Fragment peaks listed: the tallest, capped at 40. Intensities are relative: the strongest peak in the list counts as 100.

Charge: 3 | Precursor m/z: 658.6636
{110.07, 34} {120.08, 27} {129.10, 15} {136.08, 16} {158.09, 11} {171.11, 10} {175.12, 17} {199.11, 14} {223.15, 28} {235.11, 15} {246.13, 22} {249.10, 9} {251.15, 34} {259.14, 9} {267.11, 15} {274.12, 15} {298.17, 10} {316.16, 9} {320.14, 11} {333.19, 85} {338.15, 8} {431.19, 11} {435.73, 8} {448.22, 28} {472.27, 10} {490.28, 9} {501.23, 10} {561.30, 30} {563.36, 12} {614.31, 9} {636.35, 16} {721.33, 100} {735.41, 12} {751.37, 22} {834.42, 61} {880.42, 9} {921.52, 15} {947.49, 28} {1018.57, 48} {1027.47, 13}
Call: HLKQEDFELLC[+57.0215]LDGTR
Posterior probability: 99%
Modified residues: carbamidomethylation on C11 | Precursor error: +0.7 ppm | Backbone bonds with an ion: 10 of 15 | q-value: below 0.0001 | Source protein: Lactotransferrin (LTF, G1TFW8) | Order taken from the database: H1-L2, K3-E5, F7-E8, G14-T15
Fragment annotation: {"175.12": "y1", "333.19": "y3", "448.22": "y4", "561.30": "y5", "721.33": "y6", "834.42": "y7", "947.49": "y8", "251.15": "b2", "636.35": "b5", "751.37": "b6", "1027.47": "b8", "158.09": "y1-NH3", "259.14": "y2-NH3", "316.16": "y3-NH3", "431.19": "y4-NH3", "490.28": "b4-NH3", "880.42": "b7-H2O", "223.15": "a2", "246.13": "int. LC[+57.0215]-CO", "274.12": "int. LC[+57.0215]", "501.23": "int. KQED", "110.07": "Imm-H", "120.08": "Imm-F"}

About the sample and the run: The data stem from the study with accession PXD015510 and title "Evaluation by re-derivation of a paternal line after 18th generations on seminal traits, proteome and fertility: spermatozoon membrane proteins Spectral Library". Taxon: Oryctolagus cuniculus cuniculus. The sample: strain: paternal line R; material: spermatozoa. enzyme=trypsin. The instrument was TripleTOF 5600.